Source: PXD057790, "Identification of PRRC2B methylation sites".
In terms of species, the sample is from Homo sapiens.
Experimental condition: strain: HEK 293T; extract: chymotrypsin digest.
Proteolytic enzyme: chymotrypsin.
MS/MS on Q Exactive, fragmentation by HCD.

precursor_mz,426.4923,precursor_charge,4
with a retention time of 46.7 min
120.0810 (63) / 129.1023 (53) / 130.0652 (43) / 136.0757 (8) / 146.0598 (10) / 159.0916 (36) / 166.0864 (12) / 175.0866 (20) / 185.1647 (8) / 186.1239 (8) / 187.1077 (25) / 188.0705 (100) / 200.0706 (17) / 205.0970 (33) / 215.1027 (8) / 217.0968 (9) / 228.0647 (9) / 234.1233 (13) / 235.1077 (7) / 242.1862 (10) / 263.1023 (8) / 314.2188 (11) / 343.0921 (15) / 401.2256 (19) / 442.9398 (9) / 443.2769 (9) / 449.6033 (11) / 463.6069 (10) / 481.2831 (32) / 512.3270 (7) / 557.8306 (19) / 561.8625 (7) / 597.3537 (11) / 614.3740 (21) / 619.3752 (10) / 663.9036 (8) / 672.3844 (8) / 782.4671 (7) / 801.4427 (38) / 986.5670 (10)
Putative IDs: {"NFDVIKGKPVRIMW": "confident, 99%"}
Calculated mass: 1701.9389 Da; Error: +0.7 ppm; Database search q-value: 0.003; Neutral mass: 1701.940 Da
Peak labels:
imm. F 120.0810
imm. W 159.0916
y1 205.0970
a2 234.1233
internal-KGK 314.2188
y6^2 401.2256
y11^3 442.9398
y11^3 iso1 443.2769
y12^3 481.2831
y9^2 557.8306
internal-PVRIM 597.3537
y10^2 614.3740
y11^2 663.9036
y6 801.4427
y8 986.5670